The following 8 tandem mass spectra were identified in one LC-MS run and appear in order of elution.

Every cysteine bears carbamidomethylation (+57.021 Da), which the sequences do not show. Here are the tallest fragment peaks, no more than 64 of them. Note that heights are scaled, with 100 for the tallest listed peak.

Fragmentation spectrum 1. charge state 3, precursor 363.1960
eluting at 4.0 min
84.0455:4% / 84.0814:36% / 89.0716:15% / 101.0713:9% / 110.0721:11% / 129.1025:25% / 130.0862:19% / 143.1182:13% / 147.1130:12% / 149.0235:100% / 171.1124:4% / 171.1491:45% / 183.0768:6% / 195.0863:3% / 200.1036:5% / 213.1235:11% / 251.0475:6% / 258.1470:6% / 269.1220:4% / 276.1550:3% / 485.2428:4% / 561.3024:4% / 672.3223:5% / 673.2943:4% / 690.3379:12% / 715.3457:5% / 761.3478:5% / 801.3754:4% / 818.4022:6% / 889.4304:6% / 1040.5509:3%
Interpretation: VVAQEREEK
P(correct): 0.99
Modified residues: none
Theoretical neutral mass: 1086.5669 Da
Explained intensity: 51%
Ion assignments: 147.1130: y_1; 276.1550: y_2; 561.3024: y_4; 690.3379: y_5; 818.4022: y_6; 889.4304: y_7; 129.1025: y_1-H2O; 130.0862: y_1-NH3; 258.1470: y_2-H2O; 672.3223: y_5-H2O; 801.3754: y_6-NH3; 171.1491: a_2; 485.2428: AQER internal; 84.0455: E-H2O immonium; 84.0814: K-NH3 immonium; 101.0713: Q immonium

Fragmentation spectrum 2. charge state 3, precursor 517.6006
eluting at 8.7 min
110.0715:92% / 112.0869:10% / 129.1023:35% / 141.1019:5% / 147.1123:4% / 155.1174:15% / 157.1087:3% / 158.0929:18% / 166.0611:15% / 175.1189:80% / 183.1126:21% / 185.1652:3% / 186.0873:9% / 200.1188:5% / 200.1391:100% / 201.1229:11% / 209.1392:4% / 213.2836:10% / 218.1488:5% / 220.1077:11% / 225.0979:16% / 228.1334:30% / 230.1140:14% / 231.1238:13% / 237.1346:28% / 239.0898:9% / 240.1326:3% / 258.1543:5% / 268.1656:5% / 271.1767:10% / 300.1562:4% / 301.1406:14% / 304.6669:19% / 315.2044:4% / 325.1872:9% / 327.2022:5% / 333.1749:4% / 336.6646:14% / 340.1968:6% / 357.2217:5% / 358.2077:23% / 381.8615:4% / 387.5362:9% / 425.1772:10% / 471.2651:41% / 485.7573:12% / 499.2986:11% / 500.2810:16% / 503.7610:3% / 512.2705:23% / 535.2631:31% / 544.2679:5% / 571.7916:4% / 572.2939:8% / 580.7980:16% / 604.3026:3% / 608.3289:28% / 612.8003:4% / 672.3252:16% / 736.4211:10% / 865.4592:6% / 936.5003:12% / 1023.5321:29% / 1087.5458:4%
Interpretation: NLVHSAEKHNVM[+15.9949]R
P(correct): 0.99
Modified residues: oxidation on M12
Theoretical neutral mass: 1549.7783 Da
Explained intensity: 61%
Ion assignments: 175.1189: y_1; 535.2631: y_4; 672.3252: y_5; 336.6646: y_5(2+); 1087.5458: y_9; 544.2679: y_9(2+); 612.8003: y_10(2+); 228.1334: b_2; 327.2022: b_3; 157.1087: y_1-H2O; 158.0929: y_1-NH3; 258.1543: y_2-CH4SO; 357.2217: y_3-CH4SO; 471.2651: y_4-CH4SO; 608.3289: y_5-CH4SO; 304.6669: y_5-CH4SO(2+); 736.4211: y_6-CH4SO; 865.4592: y_7-CH4SO; 936.5003: y_8-CH4SO; 1023.5321: y_9-CH4SO; 512.2705: y_9-CH4SO(2+); 580.7980: y_10-CH4SO(2+); 200.1391: a_2; 425.1772: HSAE internal; 110.0715: H immonium; 112.0869: R-NH3 immonium

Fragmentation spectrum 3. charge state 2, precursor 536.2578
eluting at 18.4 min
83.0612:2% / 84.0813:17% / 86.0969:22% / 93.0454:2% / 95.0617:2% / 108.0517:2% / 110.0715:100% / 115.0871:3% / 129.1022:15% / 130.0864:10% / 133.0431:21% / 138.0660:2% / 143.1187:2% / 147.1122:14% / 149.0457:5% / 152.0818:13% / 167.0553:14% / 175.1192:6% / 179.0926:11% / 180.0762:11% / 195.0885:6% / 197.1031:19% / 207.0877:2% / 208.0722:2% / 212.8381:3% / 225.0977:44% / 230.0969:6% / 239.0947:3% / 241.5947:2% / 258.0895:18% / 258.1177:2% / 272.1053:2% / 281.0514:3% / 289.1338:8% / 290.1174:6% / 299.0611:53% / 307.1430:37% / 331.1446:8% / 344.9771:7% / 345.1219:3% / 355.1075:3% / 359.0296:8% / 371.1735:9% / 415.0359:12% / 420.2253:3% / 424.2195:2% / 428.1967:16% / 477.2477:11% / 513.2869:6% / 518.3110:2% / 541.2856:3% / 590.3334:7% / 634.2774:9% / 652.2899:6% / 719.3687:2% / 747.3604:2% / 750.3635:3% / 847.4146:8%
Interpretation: HSPCIGICK
P(correct): 0.99
Modified residues: only the fixed ones
Theoretical neutral mass: 1070.5001 Da
Explained intensity: 69%
Ion assignments: 147.1122: y_1; 307.1430: y_2; 420.2253: y_3; 477.2477: y_4; 590.3334: y_5; 750.3635: y_6; 847.4146: y_7; 225.0977: b_2; 241.5947: b_4(2+); 652.2899: b_6; 129.1022: y_1-H2O; 130.0864: y_1-NH3; 290.1174: y_2-NH3; 207.0877: b_2-H2O; 289.1338: b_5-H2O(2+); 634.2774: b_6-H2O; 747.3604: b_7-H2O; 197.1031: a_2; 230.0969: PC-CO internal; 258.0895: PC internal; 331.1446: CIG internal; 345.1219: SPC internal; 371.1735: PCI internal; 428.1967: PCIG internal; 84.0813: K-NH3 immonium; 86.0969: L/I immonium; 110.0715: H immonium; 133.0431: C(cam) immonium

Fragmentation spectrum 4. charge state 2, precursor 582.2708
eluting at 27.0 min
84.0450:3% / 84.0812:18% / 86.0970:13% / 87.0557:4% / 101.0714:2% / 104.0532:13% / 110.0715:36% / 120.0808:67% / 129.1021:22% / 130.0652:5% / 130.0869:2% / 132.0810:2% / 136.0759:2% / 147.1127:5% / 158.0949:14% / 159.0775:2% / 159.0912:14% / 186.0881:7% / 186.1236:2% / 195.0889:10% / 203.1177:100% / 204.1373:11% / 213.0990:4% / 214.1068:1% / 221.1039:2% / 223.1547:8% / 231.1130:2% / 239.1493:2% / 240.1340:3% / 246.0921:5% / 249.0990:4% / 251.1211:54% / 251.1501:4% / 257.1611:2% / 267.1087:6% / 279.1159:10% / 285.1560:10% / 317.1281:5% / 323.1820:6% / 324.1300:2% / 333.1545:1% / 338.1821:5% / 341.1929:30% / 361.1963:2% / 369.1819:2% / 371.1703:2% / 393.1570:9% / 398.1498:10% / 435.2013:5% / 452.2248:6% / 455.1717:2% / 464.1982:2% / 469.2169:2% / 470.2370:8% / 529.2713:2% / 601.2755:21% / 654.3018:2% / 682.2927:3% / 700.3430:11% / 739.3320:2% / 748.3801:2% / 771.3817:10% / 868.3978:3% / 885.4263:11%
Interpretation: FMNAVMEHGK
P(correct): 0.99
Modified residues: none
Theoretical neutral mass: 1162.5263 Da
Explained intensity: 67%
Ion assignments: 147.1127: y_1; 204.1373: y_2; 341.1929: y_3; 470.2370: y_4; 601.2755: y_5; 700.3430: y_6; 771.3817: y_7; 885.4263: y_8; 279.1159: b_2; 393.1570: b_3; 464.1982: b_4; 129.1021: y_1-H2O; 130.0869: y_1-NH3; 186.1236: y_2-H2O; 323.1820: y_3-H2O; 452.2248: y_4-H2O; 868.3978: y_8-NH3; 251.1211: a_2; 186.0881: NA internal; 195.0889: HG internal; 246.0921: MN internal; 249.0990: EH-H2O internal; 267.1087: EH internal; 285.1560: NAV internal; 317.1281: MNA internal; 324.1300: EHG internal; 398.1498: MEH internal; 455.1717: MEHG internal; 84.0450: E-H2O immonium; 84.0812: K-NH3 immonium; 87.0557: N immonium; 104.0532: M immonium; 110.0715: H immonium; 120.0808: F immonium

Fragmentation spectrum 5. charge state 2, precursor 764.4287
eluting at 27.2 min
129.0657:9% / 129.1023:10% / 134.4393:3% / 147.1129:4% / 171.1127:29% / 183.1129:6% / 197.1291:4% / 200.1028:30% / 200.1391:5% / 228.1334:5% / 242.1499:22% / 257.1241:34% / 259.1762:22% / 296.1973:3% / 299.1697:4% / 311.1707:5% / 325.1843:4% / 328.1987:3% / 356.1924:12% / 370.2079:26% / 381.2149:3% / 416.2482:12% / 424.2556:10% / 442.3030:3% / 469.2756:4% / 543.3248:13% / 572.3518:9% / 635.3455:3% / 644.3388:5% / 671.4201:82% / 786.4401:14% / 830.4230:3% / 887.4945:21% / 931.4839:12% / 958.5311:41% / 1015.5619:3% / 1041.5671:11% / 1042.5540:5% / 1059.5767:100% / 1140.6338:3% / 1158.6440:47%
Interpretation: LGAQVTATDVRPATK
P(correct): 0.99
Modified residues: none
Theoretical neutral mass: 1526.8417 Da
Explained intensity: 84%
Ion assignments: 147.1129: y_1; 416.2482: y_4; 572.3518: y_5; 671.4201: y_6; 786.4401: y_7; 887.4945: y_8; 958.5311: y_9; 1059.5767: y_10; 1158.6440: y_11; 171.1127: b_2; 242.1499: b_3; 370.2079: b_4; 469.2756: b_5; 129.1023: y_1-H2O; 1041.5671: y_10-H2O; 1042.5540: y_10-NH3; 1140.6338: y_11-H2O; 635.3455: y_12-NH3(2+); 129.0657: GA internal; 200.1028: AQ internal; 200.1391: QV-CO internal; 228.1334: QV internal; 257.1241: GAQ internal; 299.1697: AQV internal; 356.1924: GAQV internal

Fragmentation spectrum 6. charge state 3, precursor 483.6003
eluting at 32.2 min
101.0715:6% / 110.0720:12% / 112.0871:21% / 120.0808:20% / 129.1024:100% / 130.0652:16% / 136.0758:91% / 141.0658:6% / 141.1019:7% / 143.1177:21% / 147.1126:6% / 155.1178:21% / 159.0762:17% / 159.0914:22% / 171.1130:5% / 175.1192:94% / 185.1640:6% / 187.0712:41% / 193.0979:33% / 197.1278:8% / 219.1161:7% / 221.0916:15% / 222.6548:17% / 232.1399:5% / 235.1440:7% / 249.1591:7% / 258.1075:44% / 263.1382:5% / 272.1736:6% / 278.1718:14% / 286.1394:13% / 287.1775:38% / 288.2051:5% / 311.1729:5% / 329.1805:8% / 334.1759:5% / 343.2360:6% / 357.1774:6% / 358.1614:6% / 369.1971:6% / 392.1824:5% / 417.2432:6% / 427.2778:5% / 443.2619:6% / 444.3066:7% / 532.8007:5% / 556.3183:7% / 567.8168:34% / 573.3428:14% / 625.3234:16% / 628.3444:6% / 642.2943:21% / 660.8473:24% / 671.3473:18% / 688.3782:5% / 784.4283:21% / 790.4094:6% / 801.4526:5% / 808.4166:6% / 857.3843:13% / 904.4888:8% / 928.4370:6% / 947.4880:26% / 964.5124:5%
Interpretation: KADAVYLDEIRR
P(correct): 0.99
Modified residues: none
Theoretical neutral mass: 1447.7783 Da
Explained intensity: 60%
Ion assignments: 175.1192: y_1; 444.3066: y_3; 222.6548: y_3(2+); 573.3428: y_4; 287.1775: y_4(2+); 688.3782: y_5; 801.4526: y_6; 964.5124: y_7; 567.8168: y_9(2+); 625.3234: y_10(2+); 660.8473: y_11(2+); 427.2778: y_3-NH3; 556.3183: y_4-NH3; 278.1718: y_4-H2O(2+); 671.3473: y_5-NH3; 784.4283: y_6-NH3; 947.4880: y_7-NH3; 143.1177: AV-CO internal; 159.0762: AD-CO internal; 171.1130: AV internal; 187.0712: AD internal; 235.1440: VY-CO internal; 258.1075: ADA internal; 263.1382: VY internal; 286.1394: DAV internal; 334.1759: AVY internal; 357.1774: ADAV internal; 358.1614: LDE internal; 392.1824: YLD internal; 112.0871: R-NH3 immonium; 136.0758: Y immonium

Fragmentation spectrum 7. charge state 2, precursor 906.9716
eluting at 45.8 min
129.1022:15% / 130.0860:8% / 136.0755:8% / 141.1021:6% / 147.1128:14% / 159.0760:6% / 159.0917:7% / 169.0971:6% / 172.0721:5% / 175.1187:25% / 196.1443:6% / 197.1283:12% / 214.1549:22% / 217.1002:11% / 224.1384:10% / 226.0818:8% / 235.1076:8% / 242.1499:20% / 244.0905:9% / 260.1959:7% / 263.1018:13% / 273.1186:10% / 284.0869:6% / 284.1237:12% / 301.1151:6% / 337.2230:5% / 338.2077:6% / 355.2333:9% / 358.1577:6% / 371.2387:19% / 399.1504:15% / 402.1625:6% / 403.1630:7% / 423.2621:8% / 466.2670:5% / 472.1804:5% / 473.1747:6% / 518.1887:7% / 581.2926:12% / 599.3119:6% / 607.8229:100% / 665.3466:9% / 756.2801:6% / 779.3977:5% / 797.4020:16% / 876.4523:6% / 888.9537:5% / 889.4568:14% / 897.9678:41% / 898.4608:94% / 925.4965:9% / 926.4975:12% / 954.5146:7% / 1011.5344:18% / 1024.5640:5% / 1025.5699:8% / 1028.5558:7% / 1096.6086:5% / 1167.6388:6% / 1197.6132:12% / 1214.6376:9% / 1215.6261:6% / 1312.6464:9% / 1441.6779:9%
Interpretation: QLIEDWGGGTATGRPVR
P(correct): 0.90
Modified residues: none
Theoretical neutral mass: 1811.9278 Da
Explained intensity: 61%
Ion assignments: 175.1187: y_1; 371.2387: y_3; 1028.5558: y_11; 1214.6376: y_12; 607.8229: y_12(2+); 242.1499: b_2; 355.2333: b_3; 954.5146: y_10-NH3; 1011.5344: y_11-NH3; 1197.6132: y_12-NH3; 1312.6464: y_13-NH3; 1441.6779: y_14-NH3; 224.1384: b_2-H2O; 337.2230: b_3-H2O; 338.2077: b_3-NH3; 466.2670: b_4-H2O; 581.2926: b_5-H2O; 214.1549: a_2; 897.9678: p-H2O(2+); 898.4608: p-NH3(2+); 159.0760: GT internal; 172.0721: GGG internal; 197.1283: PV internal; 273.1186: GGGT internal; 358.1577: IED internal; 159.0917: W immonium

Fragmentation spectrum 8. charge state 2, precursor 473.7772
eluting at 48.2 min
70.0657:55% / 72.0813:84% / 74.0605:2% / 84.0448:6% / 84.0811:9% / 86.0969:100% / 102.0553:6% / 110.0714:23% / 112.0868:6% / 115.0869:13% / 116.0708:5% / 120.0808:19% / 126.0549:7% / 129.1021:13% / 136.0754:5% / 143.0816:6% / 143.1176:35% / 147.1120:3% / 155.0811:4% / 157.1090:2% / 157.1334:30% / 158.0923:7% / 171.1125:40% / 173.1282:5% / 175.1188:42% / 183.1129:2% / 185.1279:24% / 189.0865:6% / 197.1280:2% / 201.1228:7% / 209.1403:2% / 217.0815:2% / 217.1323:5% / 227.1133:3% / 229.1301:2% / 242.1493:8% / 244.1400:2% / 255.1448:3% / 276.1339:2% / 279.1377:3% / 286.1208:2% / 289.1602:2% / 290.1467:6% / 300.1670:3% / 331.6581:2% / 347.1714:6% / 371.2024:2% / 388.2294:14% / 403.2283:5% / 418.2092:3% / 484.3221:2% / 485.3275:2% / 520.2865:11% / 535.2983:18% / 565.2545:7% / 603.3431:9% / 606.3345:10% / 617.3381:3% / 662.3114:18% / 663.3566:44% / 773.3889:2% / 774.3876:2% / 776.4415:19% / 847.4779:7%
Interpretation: VALGAFAAAR
P(correct): 0.99
Modified residues: none
Theoretical neutral mass: 945.5396 Da
Explained intensity: 68%
Ion assignments: 175.1188: y_1; 388.2294: y_4; 535.2983: y_5; 606.3345: y_6; 663.3566: y_7; 776.4415: y_8; 847.4779: y_9; 171.1125: b_2; 157.1090: y_1-H2O; 158.0923: y_1-NH3; 229.1301: y_2-NH3; 300.1670: y_3-NH3; 371.2024: y_4-NH3; 143.1176: a_2; 115.0869: AA-CO internal; 143.0816: AA internal; 157.1334: AL-CO internal; 185.1279: AL internal; 242.1493: ALG internal; 276.1339: GAF internal; 347.1714: GAFA internal; 72.0813: V immonium; 86.0969: L/I immonium; 112.0868: R-NH3 immonium; 120.0808: F immonium

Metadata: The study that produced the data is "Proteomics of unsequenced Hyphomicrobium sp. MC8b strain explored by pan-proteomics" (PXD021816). The sample is from Hyphomicrobium sp. MC8b. Recorded for this sample: strain: MC8b; material: cells; medium: mineral minimal medium; time: exponential phase; genome: PRJEB40967. The proteins had been digested by trypsin. Mass spectrometer used: Q Exactive HF.